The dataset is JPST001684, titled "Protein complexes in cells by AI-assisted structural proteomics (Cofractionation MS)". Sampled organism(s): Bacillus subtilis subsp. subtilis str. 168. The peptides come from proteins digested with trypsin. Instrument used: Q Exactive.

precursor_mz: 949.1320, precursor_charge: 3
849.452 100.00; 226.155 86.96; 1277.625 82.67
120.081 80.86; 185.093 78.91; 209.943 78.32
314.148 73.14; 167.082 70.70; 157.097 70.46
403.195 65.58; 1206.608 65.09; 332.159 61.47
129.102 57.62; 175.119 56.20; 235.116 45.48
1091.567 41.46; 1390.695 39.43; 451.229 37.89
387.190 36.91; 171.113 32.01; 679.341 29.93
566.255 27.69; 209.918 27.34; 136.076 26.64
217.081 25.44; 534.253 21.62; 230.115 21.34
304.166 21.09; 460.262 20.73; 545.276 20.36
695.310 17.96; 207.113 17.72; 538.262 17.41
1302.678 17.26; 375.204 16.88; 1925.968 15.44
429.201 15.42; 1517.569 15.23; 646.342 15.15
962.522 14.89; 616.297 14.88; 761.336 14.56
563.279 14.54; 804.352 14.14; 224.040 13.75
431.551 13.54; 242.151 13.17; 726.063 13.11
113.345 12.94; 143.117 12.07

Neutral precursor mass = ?
In daltons, 2844.374, from (m/z − 1.00728) × 3.

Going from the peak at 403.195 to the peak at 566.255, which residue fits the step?
The spacing of 163.060 matches tyrosine (Y), whose residue mass is 163.063.

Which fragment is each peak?
120.081 immonium F
136.076 immonium Y
143.117 LG-CO internal
157.097 a2
167.082 b2-H2O
171.113 LG internal
175.119 y1
185.093 b2
226.155 PK internal
304.166 y2
314.148 b3-H2O
332.159 b3
375.204 a4
403.195 b4
451.229 y3
538.262 a5
566.255 b5
646.342 PKPHW internal
679.341 y5
695.310 b6
849.452 y7
962.522 y8
1091.567 y9
1206.608 y10
1277.625 y11
1390.695 y12
1925.968 y16

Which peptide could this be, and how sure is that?
  PSFAYEPKPHWDIADELGILDFER, confident

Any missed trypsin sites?
Zero.

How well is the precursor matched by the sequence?
The calculated m/z is 949.1326, so the error is -0.6 ppm.

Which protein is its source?
Serine--tRNA ligase (serS, P37464), residues 131 to 154.